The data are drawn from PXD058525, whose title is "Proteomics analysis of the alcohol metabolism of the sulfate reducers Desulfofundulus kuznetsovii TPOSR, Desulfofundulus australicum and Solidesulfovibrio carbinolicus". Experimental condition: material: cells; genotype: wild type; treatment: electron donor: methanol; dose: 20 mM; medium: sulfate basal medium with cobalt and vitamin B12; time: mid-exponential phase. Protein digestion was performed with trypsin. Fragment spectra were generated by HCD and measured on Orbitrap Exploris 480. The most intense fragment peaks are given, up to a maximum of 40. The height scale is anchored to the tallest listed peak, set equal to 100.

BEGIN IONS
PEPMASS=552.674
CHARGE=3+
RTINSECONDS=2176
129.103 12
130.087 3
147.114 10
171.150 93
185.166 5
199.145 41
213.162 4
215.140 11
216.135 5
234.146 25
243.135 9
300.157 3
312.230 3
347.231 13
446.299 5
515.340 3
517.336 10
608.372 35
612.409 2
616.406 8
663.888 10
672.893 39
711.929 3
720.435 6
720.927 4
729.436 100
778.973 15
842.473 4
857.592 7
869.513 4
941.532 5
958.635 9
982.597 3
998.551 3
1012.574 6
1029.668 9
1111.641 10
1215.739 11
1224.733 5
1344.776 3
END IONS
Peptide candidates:
1) VVLEGEATKLVAVLSK 0.99
Explained intensity: 93%
Cleavages seen: 13 of 15
Measured neutral mass: 1655.000 Da
Ion assignments: 129.103 y1-H2O, 130.087 y1-NH3, 147.114 y1, 171.150 a2, 185.166 internal-VL-CO, 199.145 b2, 213.162 internal-VL, 215.140 y4-NH3++, 216.135 y2-H2O, 234.146 y2, 243.135 internal-LE, 300.157 internal-LEG, 312.230 b3, 347.231 y3, 446.299 y4, 515.340 y10++, 517.336 y5, 608.372 y12++, 616.406 y6, 663.888 y13-H2O++, 672.893 y13++, 711.929 b14++, 720.435 y14-H2O++, 720.927 y14-NH3++, 729.436 y14++, 778.973 y15++, 857.592 y8, 958.635 y9, 1029.668 y10, 1215.739 y12, 1344.776 y13